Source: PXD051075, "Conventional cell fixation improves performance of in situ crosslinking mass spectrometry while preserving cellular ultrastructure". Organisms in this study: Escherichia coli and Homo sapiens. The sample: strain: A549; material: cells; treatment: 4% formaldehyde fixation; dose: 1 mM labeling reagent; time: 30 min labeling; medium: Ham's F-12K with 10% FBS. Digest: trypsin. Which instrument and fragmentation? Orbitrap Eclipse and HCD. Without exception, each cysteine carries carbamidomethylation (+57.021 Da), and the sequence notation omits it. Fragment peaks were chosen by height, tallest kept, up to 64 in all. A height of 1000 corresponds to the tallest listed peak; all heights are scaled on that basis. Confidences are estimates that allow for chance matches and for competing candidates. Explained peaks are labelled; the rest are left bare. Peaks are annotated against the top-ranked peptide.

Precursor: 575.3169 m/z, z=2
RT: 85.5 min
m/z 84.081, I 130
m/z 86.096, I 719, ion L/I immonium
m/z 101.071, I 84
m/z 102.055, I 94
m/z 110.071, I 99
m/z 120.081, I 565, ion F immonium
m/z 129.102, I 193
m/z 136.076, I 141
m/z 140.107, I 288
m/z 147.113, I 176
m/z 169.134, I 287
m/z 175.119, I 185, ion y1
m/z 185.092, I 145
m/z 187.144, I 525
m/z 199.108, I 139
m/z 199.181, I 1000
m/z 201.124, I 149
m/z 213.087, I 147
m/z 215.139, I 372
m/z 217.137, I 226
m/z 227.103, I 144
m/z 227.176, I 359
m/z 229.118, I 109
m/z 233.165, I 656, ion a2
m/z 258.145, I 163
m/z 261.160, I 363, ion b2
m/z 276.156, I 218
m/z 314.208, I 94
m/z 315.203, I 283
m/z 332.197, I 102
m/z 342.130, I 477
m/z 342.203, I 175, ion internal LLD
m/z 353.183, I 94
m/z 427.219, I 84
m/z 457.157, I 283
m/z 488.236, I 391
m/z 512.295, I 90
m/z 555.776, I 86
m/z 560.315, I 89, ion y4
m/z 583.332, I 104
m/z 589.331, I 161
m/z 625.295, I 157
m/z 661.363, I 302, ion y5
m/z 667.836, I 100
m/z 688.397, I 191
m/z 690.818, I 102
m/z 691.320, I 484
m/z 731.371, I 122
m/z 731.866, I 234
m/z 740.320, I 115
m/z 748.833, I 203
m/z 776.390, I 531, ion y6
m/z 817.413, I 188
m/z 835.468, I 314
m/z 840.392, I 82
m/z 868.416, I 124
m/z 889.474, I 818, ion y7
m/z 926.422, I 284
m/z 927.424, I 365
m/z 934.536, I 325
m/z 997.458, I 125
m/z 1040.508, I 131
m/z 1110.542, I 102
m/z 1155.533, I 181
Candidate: FLLDTNK(+56.03)SR (confidence 90%)
Monoisotopic mass: 1148.6190 Da
Precursor error: +0.2 ppm
Share of listed intensity explained: 28%
Backbone bonds with an ion: 5 of 8
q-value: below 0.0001
From protein: DNA replication licensing factor MCM6 (MCM6, Q14566)
Location: 191-199